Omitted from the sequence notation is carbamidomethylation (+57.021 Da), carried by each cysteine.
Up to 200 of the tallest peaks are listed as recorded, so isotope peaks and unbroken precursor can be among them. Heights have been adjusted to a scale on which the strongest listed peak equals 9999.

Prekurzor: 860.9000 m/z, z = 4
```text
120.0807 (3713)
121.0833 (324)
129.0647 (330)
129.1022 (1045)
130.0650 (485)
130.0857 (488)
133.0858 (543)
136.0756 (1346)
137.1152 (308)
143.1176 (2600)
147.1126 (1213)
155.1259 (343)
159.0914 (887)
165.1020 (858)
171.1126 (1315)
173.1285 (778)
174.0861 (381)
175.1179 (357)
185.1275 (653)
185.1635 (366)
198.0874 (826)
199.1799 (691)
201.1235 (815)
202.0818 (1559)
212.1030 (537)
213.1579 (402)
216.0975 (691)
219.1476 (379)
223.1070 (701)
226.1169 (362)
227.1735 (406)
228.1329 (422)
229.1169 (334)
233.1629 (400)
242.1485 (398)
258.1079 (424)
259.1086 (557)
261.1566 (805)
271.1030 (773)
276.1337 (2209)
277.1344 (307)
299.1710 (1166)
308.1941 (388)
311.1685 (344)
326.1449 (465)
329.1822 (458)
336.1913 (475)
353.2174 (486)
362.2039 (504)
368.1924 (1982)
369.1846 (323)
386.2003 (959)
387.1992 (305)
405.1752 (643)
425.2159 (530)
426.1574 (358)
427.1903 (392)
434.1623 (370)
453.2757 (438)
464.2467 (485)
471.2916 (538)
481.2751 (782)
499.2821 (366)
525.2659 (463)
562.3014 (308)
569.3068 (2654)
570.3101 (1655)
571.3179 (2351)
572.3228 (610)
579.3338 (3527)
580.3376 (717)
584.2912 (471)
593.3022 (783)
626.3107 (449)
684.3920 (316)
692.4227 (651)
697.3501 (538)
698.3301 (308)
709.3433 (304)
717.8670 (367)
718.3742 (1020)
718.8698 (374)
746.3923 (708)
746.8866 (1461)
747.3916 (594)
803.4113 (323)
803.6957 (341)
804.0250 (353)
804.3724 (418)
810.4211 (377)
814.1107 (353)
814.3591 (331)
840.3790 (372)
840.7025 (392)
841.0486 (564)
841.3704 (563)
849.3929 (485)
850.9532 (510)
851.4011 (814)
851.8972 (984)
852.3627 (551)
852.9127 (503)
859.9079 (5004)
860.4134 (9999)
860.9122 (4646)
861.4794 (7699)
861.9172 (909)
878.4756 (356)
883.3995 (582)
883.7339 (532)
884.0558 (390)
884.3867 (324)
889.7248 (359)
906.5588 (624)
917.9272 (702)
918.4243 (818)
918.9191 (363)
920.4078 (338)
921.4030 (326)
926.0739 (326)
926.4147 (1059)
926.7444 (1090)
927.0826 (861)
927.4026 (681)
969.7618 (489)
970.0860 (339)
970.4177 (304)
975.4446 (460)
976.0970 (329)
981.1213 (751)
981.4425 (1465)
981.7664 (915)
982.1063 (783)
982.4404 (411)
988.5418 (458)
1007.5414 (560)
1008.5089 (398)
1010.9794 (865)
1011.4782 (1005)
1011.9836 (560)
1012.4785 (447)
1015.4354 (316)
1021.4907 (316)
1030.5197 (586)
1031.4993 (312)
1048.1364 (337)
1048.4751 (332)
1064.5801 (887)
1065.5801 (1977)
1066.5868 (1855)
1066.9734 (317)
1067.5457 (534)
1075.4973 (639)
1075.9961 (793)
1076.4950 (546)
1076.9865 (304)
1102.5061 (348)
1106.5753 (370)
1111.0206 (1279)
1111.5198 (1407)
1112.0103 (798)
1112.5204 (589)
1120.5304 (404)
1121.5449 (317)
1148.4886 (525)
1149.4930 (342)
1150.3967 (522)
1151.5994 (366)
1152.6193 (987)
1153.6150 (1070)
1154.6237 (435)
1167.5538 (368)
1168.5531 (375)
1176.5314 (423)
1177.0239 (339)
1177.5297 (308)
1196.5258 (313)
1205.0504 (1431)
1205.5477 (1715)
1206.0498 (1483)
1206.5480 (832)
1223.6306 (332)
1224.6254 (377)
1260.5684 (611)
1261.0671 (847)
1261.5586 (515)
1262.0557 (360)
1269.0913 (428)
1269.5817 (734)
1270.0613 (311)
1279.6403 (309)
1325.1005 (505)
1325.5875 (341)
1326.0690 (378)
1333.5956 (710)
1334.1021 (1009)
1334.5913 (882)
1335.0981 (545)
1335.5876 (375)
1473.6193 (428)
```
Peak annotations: y1 +K 147.1126 | y2 +N 261.1566 | y3 +T 362.2039 | y4 +Y 525.2659 | y5 +T 626.3107 | y6 +A 697.3501 | y9 +GYL 1030.5197 | y10²⁺ +H 584.2912 | y14²⁺ 849.3929 | y15²⁺ +H 917.9272 | y17²⁺ +SV 1010.9794 | y18²⁺ +E 1075.4973 | y19²⁺ +A 1111.0206 | y20²⁺ +M 1176.5314 | y21²⁺ +G 1205.0504 | y21³⁺ 803.6957 | y22²⁺ +Q 1269.0913 | y23²⁺ +E 1333.5956 | y25³⁺ +FQ[Deamidated] 981.4425 | y27³⁺ +SI 1048.1364 | b2 +GL 171.1126 | b3 +Q 299.1710 | b4 +S 386.2003 | b5 +I 499.2821 | b21³⁺ 804.3724 | y1-H2O 129.1022 | y1-NH3 130.0857 | y18-NH3²⁺ 1066.9734 | y19-NH3²⁺ 1102.5061 | y21-NH3²⁺ 1196.5258 | y22-NH3²⁺ 1260.5684 | y23-NH3²⁺ 1325.1005 | b4-H2O 368.1924 | b5-H2O 481.2751 | a2 143.1176 | a5 471.2916 | LQS-H2O internal 311.1685 | LQS internal 329.1822 | SVHT internal 425.2159 | imm(F) 120.0807 | imm(Y) 136.0756 | imm(W) 159.0914 | imm(F) 13C 121.0833 | y21³⁺ 13C 804.0250 | y15²⁺ 13C 918.4243 | y15²⁺ 13C2 918.9191 | y17²⁺ 13C 1011.4782 | y17²⁺ 13C2 1011.9836 | y17²⁺ 13C3 1012.4785 | y27³⁺ 13C 1048.4751 | y18²⁺ 13C 1075.9961 | y18²⁺ 13C2 1076.4950 | y19²⁺ 13C 1111.5198 | y20²⁺ 13C 1177.0239 | y20²⁺ 13C2 1177.5297 | y21²⁺ 13C 1205.5477 | y21²⁺ 13C2 1206.0498 | y21²⁺ 13C3 1206.5480 | y22-NH3²⁺ 13C 1261.0671 | y22-NH3²⁺ 13C2 1261.5586 | y22-NH3²⁺ 13C3 1262.0557 | y23²⁺ 13C 1334.1021
Shortlist:
1. GLQSIFQ[Deamidated]EQGMAESVHTWQDHGYLATYTNK [uncertain]
2. GLQSIFQEQGMAESVHTWQDHGYLATYTNK via the M+1 peak [outside chance]
3. GLQSIFQEQ[Deamidated]GMAESVHTWQDHGYLATYTNK [outside chance]
From protein: Spermine synthase (SMS, P52788)
Position in protein: 25-54
Observed mass: 3439.571 Da

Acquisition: The sample was sourced from Homo sapiens. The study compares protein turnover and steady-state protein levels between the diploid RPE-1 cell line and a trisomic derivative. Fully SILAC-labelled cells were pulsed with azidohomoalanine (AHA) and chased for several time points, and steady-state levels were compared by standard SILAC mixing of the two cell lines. The sample: material: cells. Proteolysis was carried out with trypsin. The peptide ions were fragmented by HCD.